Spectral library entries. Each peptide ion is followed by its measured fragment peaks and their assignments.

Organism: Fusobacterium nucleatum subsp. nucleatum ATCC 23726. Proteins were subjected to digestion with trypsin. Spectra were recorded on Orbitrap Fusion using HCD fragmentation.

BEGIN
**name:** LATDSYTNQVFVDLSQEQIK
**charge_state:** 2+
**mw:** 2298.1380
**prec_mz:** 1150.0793
1724.833 [18%]
1497.736 [18%]
1496.728 [15%]
1305.711 [39%] [y(11)]
1206.641 [100%] [y(10)]
1137.587 [39%]
1086.608 [23%]
1059.573 [45%] [y(9)]
1022.555 [19%]
985.991 [21%]
960.503 [77%] [y(8)]
845.476 [57%] [y(7)]
822.440 [29%]
732.392 [65%] [y(6)]
645.359 [24%] [y(5)]
628.335 [16%] [y(5)-NH3]
609.326 [32%]
517.299 [37%] [y(4)]
473.201 [16%] [internal SQEQ]
449.168 [15%]
390.167 [27%]
388.256 [20%] [y(3)]
378.130 [18%]
371.229 [21%] [y(3)-NH3]
370.246 [17%] [y(3)-H2O]
362.171 [23%] [internal FVD]
344.157 [15%] [internal TNQ]
304.114 [19%] [internal TDS]
298.119 [16%]
286.104 [15%] [internal TDS-H2O]
274.104 [19%]
260.197 [25%] [y(2)]
258.109 [20%] [internal QE]
247.144 [22%] [internal VF]
243.109 [15%] [internal NQ]
219.149 [31%] [internal VF-CO]
216.098 [25%] [internal TN]
201.123 [16%] [internal LS]
185.129 [29%] [b(2)]
159.092 [46%]
END
Probability: 0.99

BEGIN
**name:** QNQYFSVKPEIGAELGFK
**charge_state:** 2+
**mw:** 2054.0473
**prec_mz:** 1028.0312
1595.828 [45%]
1594.829 [17%]
1522.839 [14%]
1374.765 [23%] [y(13)]
1236.713 [16%]
1188.664 [32%] [y(11)]
1137.642 [49%]
1060.569 [100%] [y(10)]
917.487 [29%]
834.475 [15%] [y(8)]
828.439 [16%]
818.418 [22%]
810.449 [21%]
747.380 [45%]
721.390 [26%] [y(7)]
714.396 [45%]
681.406 [26%]
648.312 [35%]
597.290 [18%] [internal PEIGAE]
535.228 [35%]
518.273 [20%]
518.205 [17%]
517.208 [39%] [b(4)-NH3]
511.300 [39%]
489.212 [15%]
464.288 [30%] [y(4)]
406.182 [16%]
382.209 [18%]
371.168 [45%] [b(3)]
354.141 [77%] [b(3)-NH3]
353.157 [17%] [b(3)-H2O]
351.203 [33%] [y(3)]
333.193 [20%]
311.172 [23%]
294.182 [20%] [y(2)]
292.141 [15%]
243.109 [40%] [b(2)]
228.134 [27%]
226.082 [35%] [b(2)-NH3]
173.451 [25%]
END
Probability: 0.99